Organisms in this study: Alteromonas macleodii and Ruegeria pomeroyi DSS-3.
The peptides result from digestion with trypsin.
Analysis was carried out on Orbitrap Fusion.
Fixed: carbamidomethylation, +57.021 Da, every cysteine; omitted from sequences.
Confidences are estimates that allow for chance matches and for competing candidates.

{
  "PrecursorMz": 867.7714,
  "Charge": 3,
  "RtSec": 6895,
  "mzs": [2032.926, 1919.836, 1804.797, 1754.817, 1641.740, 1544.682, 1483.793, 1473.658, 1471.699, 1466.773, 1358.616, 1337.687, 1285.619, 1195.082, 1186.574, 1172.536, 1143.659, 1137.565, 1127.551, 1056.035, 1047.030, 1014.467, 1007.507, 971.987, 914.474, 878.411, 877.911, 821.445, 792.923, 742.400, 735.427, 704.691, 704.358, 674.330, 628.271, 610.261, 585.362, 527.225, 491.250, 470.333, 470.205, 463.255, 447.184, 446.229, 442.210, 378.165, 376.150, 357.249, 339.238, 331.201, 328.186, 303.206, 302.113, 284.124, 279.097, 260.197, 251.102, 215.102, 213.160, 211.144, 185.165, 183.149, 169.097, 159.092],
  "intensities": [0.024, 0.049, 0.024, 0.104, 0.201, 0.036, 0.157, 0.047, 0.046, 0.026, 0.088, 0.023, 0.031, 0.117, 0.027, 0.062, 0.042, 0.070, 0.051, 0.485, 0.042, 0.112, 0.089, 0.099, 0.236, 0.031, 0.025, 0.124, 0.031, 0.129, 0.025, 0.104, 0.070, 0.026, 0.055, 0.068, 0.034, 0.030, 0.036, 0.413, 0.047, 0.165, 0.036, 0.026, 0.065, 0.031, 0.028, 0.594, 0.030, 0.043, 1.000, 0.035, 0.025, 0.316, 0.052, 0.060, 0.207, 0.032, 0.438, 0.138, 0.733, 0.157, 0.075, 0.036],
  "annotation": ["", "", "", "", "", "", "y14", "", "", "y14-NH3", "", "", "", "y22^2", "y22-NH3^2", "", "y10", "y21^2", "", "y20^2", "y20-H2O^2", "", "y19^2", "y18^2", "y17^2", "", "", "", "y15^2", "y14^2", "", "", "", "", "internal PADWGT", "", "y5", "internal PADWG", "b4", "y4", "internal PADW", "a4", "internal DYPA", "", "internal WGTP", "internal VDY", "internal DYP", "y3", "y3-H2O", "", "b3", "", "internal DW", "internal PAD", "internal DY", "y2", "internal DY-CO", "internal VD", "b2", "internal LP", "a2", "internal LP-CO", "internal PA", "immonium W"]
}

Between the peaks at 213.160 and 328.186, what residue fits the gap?
The peaks are 115.026 apart, matching aspartate (D) with residue mass 115.027.

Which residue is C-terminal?
Lysine, K.

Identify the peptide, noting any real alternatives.
LVDYPADWGTPGADRMTGLDLPIK
Conf.: 0.99
Close rivals: n/a

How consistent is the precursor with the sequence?
The calculated m/z is 867.7721, so the error is -0.8 ppm.

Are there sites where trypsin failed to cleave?
1 skipped, after R15.

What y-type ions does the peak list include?
y2, y3, y4, y5, y10, y14, y15, y17, y18, y19, y20, y21 and y22.